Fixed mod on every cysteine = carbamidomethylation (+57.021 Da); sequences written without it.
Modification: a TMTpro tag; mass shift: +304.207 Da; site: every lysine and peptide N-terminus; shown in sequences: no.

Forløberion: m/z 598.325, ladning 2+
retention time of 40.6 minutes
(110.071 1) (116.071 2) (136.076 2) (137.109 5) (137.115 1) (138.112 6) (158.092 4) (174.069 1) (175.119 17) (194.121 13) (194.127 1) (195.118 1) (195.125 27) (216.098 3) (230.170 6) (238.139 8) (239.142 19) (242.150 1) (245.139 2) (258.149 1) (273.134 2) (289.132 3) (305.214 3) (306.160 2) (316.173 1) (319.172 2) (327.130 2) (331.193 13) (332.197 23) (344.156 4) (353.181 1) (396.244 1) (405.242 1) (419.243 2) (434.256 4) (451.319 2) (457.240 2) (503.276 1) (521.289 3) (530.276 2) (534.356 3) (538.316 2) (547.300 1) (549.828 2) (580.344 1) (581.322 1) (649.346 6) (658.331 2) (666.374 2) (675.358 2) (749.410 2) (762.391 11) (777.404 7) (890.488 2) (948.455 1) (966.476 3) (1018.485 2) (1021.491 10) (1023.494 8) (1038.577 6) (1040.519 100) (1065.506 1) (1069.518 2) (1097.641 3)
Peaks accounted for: 158.09 -> y1-17 | 175.12 -> y1 | 289.13 -> y2-17 | 305.21 -> cleaved tag | 306.16 -> y2 | 419.24 -> y3 | 434.26 -> b1 | 503.28 -> b2-18 | 521.29 -> b2 | 530.28 -> y4-17 | 547.30 -> y4 | 649.35 -> b3 | 658.33 -> y5-17 | 675.36 -> y5 | 749.41 -> a4 | 762.39 -> y6 | 777.40 -> b4 | 890.49 -> b5
Top candidate: ESQQLMR (near certain)
Mods: only the fixed ones
Elemental formula: C43[13C]7H87N13[15N]2O16S
Share of listed intensity explained: 19%
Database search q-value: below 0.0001
Organism: Mus musculus
Order not fixed by the main ion series: none

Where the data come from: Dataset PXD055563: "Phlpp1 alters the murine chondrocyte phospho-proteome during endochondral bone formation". Taxonomy: Mus musculus. The peptides result from digestion with trypsin. Spectra were acquired on Orbitrap Fusion Lumos.